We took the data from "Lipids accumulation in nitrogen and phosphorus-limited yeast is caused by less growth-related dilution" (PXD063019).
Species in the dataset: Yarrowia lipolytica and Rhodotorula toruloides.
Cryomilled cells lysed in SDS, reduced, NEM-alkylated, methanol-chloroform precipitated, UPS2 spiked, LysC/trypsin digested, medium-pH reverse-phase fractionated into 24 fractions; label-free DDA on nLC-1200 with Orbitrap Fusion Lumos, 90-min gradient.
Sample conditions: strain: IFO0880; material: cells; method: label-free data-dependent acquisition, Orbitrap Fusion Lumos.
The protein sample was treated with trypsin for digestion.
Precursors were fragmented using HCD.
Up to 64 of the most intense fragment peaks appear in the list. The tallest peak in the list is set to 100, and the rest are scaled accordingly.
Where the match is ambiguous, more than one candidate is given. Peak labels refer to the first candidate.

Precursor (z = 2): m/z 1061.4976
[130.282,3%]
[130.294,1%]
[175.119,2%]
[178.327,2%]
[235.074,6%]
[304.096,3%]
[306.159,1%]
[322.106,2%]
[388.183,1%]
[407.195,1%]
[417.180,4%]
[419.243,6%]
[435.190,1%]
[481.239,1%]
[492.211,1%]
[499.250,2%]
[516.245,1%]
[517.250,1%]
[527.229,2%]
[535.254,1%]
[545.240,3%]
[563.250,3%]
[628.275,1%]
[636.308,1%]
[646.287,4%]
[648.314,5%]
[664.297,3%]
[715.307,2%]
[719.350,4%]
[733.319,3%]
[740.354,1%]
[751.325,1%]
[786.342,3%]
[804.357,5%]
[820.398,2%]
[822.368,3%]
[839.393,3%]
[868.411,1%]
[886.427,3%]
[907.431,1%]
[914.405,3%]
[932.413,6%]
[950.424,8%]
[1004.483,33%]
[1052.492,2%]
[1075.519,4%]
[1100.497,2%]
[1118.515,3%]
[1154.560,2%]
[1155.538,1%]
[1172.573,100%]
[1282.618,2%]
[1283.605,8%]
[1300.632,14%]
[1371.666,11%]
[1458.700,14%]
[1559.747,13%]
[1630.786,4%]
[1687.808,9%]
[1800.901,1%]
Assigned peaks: y1 at 175.12; b2 at 235.07; b3-H2O at 304.10; y2 at 306.16; b3 at 322.11; internal-TSAQ at 388.18; a4 at 407.20; b4-H2O at 417.18; y3 at 419.24; b4 at 435.19; b5 at 492.21; b6-CH4SO at 499.25; a6 at 535.25; b6-H2O at 545.24; b6 at 563.25; b7-H2O at 646.29; y6 at 648.31; b7 at 664.30; y7 at 719.35; b8-H2O at 733.32; b8 at 751.33; b9-H2O at 804.36; y8 at 820.40; b9 at 822.37; b10-CH4SO at 886.43; y9 at 907.43; b10-H2O at 932.41; b10 at 950.42; y10 at 1004.48; prec-H2O²⁺ at 1052.49; y11 at 1075.52; b12-H2O at 1100.50; b12 at 1118.52; y12-H2O at 1154.56; y12-NH3 at 1155.54; y12 at 1172.57; y13-H2O at 1282.62; y13-NH3 at 1283.61; y13 at 1300.63; y14 at 1371.67; y15 at 1458.70; y16 at 1559.75; y17 at 1630.79; y18 at 1687.81; y19 at 1800.90
Proposed peptides:
1) M[Oxidation]SSLGATSAQPAPSTAGGDLMR (0.99)
Calculated mass: 2120.9831 Da
Backbone bonds with an ion: 18 of 21
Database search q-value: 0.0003
Measured neutral mass: 2120.981 Da
Order taken from the database: M1-S2, G17-D19